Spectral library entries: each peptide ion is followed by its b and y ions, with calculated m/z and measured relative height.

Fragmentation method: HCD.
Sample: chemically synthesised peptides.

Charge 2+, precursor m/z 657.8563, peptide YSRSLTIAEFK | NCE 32
147.113	32 <y1>
251.103	1 <b2>
294.181	64 <y2>
354.687	1 <b6²⁺>
407.204	3 <b3>
411.229	1 <b7²⁺>
423.224	7 <y3>
446.748	4 <b8²⁺>
494.261	11 <y4>
511.269	2 <b9²⁺>
576.325	1 <y10²⁺>
607.320	5 <b5>
708.367	14 <b6>
821.452	22 <b7>
892.489	27 <b8>
908.509	5 <y8>
1021.531	100 <b9>
1168.600	19 <b10>

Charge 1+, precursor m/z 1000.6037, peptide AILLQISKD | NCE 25
298.213	19 <b3>
411.297	37 <b4>
462.256	22 <y4>
539.355	100 <b5>
590.314	34 <y5>
652.439	73 <b6>
867.566	27 <b8>

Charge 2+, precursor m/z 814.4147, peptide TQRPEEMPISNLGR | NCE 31
175.119	15 <y1>
230.114	13 <b2>
232.140	5 <y2>
345.224	4 <y3>
386.215	38 <b3>
546.299	6 <y5>
612.310	13 <b5>
621.811	5 <y11²⁺>
699.862	11 <y12²⁺>
741.353	20 <b6>
756.436	23 <y7>
763.891	9 <y13²⁺>
872.393	22 <b7>
887.477	21 <y8>
1016.519	15 <y9>
1082.530	11 <b9>
1169.562	6 <b10>
1242.615	100 <y11>
1283.605	12 <b11>
1453.710	7 <b13>